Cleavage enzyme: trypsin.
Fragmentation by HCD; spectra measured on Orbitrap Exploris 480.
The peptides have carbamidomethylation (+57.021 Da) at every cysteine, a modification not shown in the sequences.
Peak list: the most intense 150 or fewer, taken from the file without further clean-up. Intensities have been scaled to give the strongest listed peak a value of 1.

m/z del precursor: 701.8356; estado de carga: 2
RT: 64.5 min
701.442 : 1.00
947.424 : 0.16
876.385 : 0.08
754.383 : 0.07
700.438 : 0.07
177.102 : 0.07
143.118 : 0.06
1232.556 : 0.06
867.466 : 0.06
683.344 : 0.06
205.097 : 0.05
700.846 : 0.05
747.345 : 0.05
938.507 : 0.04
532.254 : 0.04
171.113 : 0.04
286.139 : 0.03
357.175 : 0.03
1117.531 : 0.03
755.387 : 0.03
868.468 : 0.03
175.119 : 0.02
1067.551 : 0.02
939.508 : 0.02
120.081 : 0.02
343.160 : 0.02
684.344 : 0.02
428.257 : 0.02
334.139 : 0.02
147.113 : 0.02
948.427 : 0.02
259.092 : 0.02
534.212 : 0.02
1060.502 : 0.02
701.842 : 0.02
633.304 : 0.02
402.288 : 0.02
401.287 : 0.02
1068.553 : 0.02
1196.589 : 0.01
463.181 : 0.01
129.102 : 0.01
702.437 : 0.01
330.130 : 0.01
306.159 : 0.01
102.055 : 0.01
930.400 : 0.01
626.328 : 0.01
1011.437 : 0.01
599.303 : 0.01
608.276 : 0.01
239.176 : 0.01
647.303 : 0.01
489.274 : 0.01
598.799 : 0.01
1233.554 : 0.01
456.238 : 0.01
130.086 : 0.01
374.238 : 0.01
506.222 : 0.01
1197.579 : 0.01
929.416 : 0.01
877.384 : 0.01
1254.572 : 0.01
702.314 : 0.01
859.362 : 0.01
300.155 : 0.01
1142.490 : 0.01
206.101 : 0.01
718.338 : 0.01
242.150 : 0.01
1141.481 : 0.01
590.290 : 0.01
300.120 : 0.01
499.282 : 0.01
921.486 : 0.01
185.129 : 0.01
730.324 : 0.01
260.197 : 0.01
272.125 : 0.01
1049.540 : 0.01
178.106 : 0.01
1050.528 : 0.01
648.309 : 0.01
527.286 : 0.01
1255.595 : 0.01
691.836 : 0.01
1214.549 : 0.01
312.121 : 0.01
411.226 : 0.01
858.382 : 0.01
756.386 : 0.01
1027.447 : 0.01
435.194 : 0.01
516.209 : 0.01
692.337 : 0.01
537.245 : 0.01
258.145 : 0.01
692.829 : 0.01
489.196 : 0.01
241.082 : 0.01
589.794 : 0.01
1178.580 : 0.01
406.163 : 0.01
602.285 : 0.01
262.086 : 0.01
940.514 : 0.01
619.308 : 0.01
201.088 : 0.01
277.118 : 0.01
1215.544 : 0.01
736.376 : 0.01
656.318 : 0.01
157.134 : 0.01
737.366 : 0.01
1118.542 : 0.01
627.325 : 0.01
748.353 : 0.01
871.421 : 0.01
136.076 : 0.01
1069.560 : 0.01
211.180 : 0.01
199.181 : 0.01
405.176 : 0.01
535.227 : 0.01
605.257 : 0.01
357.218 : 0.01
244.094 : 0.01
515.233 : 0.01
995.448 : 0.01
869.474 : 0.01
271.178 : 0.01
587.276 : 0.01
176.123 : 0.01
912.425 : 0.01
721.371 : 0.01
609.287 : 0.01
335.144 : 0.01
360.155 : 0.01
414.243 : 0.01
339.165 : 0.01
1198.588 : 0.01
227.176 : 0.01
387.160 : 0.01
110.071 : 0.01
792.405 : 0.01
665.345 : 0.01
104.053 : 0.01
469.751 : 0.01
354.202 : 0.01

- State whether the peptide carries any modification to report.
  No modification to report.

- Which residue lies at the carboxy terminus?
  R (arginine).

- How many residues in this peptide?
  Residue count: 13.

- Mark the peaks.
  - y1 +R, 175.119
- y2 +M, 306.159
- y4 +PE, 532.254
- y5 +T, 633.304
- y6 +N, 747.345
- y7 +E, 876.385
- y8 +A, 947.424
- y9 +L, 1060.502
- y10 +G, 1117.531
- y11 +D, 1232.556
- b2 +AV, 171.113
- b3 +D, 286.139
- b4 +G, 343.160
- b6 +LA, 527.286
- b7 +E, 656.318
- b9 +NT, 871.421
- y4-NH3, 515.233
- y6-NH3, 730.324
- y7-H2O, 858.382
- y7-NH3, 859.362
- y8-H2O, 929.416
- y8-NH3, 930.400
- y11-H2O, 1214.549
- a2, 143.118
- a3, 258.145
- prec-H2O++, 692.829
- int. LA-CO, 157.134
- int. LA, 185.129
- int. AE, 201.088
- int. GLA, 242.150
- int. EN, 244.094
- int. VDG, 272.125
- int. DGLA, 357.175
- imm. E, 102.055
- imm. M, 104.053
- y1 13C, 176.123
- y6 13C, 748.353
- y7 13C, 877.384
- y8 13C, 948.427
- y10 13C, 1118.542
- y11-H2O 13C, 1215.544
- y11 13C, 1233.554

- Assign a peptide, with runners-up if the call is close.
  1) AVDGLAENTPEMR (99%)

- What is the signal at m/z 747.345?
  m/z 747.345, ion y6, the last 6 residues (NTPEMR), charge 1+.

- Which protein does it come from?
  Transmembrane protein (RL3767, Q1MCS3, Rhizobium johnstonii), residues 11 to 23; number of other genes with the same peptide: 16.